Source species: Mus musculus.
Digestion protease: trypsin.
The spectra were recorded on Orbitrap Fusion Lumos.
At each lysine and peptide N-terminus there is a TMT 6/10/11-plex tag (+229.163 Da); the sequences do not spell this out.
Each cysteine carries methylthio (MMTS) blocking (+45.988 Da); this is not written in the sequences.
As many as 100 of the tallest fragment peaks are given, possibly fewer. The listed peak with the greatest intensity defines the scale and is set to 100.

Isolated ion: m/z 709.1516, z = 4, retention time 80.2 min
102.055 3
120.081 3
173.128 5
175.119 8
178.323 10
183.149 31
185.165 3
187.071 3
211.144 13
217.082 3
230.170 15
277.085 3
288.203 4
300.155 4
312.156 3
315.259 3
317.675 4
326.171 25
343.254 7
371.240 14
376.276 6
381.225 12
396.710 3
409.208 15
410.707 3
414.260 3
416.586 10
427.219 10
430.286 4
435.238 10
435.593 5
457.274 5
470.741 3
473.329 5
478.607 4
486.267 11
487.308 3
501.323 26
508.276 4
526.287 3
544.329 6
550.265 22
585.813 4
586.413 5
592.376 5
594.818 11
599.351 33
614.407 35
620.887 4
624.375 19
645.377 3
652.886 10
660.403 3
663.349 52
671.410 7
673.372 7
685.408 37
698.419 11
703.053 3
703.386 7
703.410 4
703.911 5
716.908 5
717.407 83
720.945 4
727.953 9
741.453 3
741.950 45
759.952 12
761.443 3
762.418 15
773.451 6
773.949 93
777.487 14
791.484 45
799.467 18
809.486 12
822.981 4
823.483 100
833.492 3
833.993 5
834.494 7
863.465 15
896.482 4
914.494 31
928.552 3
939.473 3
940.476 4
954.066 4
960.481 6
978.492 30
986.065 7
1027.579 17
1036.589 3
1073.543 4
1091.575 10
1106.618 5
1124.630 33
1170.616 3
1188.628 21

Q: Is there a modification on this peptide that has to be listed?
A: Yes, namely oxidation on M5 and oxidation on M19.

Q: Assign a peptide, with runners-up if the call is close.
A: LSAIM[+15.9949]EKGELVPLDTVLDM[+15.9949]LR (confident)

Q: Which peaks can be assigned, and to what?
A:
mz,ion
175.119,y1
288.203,y2
435.238,y3
550.265,y4
663.349,y5
762.418,y6
863.465,y7
978.492,y8
1091.575,y9
1188.628,y10
594.818,y10++
343.254,b1
430.286,b2
501.323,b3
614.407,b4
761.443,b5
624.375,b7++
652.886,b8++
717.407,b9++
773.949,b10++
823.483,b11++
928.552,b13++
986.065,b14++
1036.589,b15++
371.240,y3-CH4SO
486.267,y4-CH4SO
599.351,y5-CH4SO
698.419,y6-CH4SO
799.467,y7-CH4SO
914.494,y8-CH4SO
960.481,y8-H2O
1124.630,y10-CH4SO
1170.616,y10-H2O
585.813,y10-H2O++
1027.579,b15-H2O++
315.259,a1
473.329,a3
586.413,a4
183.149,internal PL-CO
187.071,internal GE
211.144,internal PL
217.082,internal DT
277.085,internal M[+15.9949]E
300.155,internal GEL
326.171,internal PLD
427.219,internal PLDT
487.308,internal EK
526.287,internal PLDTV
544.329,internal EKG
673.372,internal EKGE
102.055,immonium E
230.170,intact tag